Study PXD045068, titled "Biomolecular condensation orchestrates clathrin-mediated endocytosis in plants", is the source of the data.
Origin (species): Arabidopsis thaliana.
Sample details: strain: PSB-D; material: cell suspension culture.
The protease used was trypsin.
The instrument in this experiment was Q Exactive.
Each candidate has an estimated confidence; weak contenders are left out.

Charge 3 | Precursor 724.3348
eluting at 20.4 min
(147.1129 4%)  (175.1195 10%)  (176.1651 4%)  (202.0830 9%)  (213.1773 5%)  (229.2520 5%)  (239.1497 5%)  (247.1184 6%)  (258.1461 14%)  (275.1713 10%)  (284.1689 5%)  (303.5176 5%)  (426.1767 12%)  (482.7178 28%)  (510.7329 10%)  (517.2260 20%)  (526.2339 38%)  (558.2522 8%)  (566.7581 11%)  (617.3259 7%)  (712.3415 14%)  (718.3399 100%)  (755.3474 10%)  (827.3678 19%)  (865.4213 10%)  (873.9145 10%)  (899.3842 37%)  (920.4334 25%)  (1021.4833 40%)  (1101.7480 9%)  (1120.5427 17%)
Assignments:
* 147.1129 = y1 +K
* 275.1713 = y2 +Q
* 617.3259 = y5 +NEV
* 920.4334 = y8 +STD
* 1021.4833 = y9 +T
* 1120.5427 = y10 +V
* 202.0830 = b2 +SN
* 426.1767 = b4 +SH
* 827.3678 = b8
* 482.7178 = b9^2+ +H
* 526.2339 = b10^2+ +S
* 899.3842 = b17^2+
* 258.1461 = y2-17
* 517.2260 = b10-18^2+
* 566.7581 = b11-18^2+
* 718.3399 = precursor-18^3+
Proposed peptides:
1. SNSHSSLNHSVTSTDNEVQK, probability 0.99
Modified residues: none; Monoisotopic mass: 2169.9887 Da; Bonds covered: 11 of 19; Protein: Uncharacterized protein (AN1_LOCUS19664, A0A654FU63)